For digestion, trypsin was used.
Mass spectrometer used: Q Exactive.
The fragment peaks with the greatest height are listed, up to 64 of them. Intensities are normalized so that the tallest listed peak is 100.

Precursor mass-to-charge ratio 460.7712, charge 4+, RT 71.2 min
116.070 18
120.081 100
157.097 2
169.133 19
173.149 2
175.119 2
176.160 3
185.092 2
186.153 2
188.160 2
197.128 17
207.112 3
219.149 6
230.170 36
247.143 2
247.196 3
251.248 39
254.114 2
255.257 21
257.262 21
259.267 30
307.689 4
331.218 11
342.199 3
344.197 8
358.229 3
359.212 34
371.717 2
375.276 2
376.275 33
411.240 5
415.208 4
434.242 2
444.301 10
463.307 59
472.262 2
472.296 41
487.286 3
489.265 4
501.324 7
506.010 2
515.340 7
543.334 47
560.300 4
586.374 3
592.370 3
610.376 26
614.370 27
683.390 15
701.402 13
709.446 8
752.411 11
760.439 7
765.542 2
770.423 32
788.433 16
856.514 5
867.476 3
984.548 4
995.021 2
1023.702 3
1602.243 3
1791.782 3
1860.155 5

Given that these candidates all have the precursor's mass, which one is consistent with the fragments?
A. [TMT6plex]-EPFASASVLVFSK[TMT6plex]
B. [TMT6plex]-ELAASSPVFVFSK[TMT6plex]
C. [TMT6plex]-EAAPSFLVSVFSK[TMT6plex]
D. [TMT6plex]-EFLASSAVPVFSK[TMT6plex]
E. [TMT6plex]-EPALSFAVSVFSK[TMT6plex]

Candidate B, [TMT6plex]-ELAASSPVFVFSK[TMT6plex].

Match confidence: 0.99
Ions assigned: 120.081 imm. F, 157.097 int SP-CO, 169.133 int PV-CO, 185.092 int SP, 197.128 int PV, 219.149 int VF-CO, 230.170 cleaved tag, 247.143 int VF, 331.218 a1, 344.197 int PVF, 359.212 b1, 376.275 y1, 444.301 a2, 463.307 y2, 472.296 b2, 515.340 a3, 543.334 b3, 586.374 a4, 592.370 y3-H2O, 610.376 y3, 614.370 b4, 683.390 b5-H2O, 701.402 b5, 709.446 y4, 760.439 a6, 770.423 b6-H2O, 788.433 b6, 856.514 y5, 867.476 b7-H2O, 984.548 b8